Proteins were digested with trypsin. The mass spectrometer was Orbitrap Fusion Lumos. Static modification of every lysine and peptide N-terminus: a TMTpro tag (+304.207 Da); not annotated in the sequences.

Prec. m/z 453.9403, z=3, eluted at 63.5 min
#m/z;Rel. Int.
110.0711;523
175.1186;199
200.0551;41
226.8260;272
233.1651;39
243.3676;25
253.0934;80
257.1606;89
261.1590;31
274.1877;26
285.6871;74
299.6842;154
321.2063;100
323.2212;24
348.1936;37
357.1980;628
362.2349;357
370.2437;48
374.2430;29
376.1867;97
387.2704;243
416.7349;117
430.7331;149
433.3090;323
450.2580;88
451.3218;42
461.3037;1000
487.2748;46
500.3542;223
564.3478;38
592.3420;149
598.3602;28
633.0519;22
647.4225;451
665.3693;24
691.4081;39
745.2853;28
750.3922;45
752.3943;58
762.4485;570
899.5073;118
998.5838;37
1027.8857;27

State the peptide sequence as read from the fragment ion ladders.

The precursor, m/z 453.9403 with charge state 3+, has neutral mass 1358.799 Da.

Stepping through the y ions from the C-terminus, beginning from water plus a proton (19.018):
y1 175.1186: +156.1008 = R
y2 274.1877: +99.0691 = V
y3 387.2704: +113.0827 = L/I
y4 500.3542: +113.0838 = L/I
y5 647.4225: +147.0683 = F
y6 762.4485: +115.0260 = D
y7 899.5073: +137.0588 = H
y8 998.5838: +99.0765 = V
Gap between the last y ion and the whole peptide (MH+): 361.22 = G with the terminal +304.21

With a proton (1.007) as the starting point, the b ladder from the N-terminus reads:
b1 362.2349: +361.2276 = G with the terminal +304.21
b2 461.3037: +99.0688 = V
b3 598.3602: +137.0565 = H

Spectrum assigned to GVHDFILVR (calc. 1358.800 Da). Caveat: nothing in these steps tells L from I.

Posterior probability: 99%
Ions assigned: Imm-H (110.07); y1 (175.12); int. FI-CO (233.17); int. HD (253.09); y2-NH3 (257.16); int. FI (261.16); y2 (274.19); b3++ (299.68); b4-H2O++ (348.19); b4++ (357.20); b1 (362.23); y3-NH3 (370.24); int. FIL (374.24); int. DFI (376.19); y3 (387.27); b5++ (430.73); a2 (433.31); y7++ (450.26); b2 (461.30); b6++ (487.27); y4 (500.35); b3 (598.36); y5 (647.42); y6 (762.45); y7 (899.51); y8 (998.58)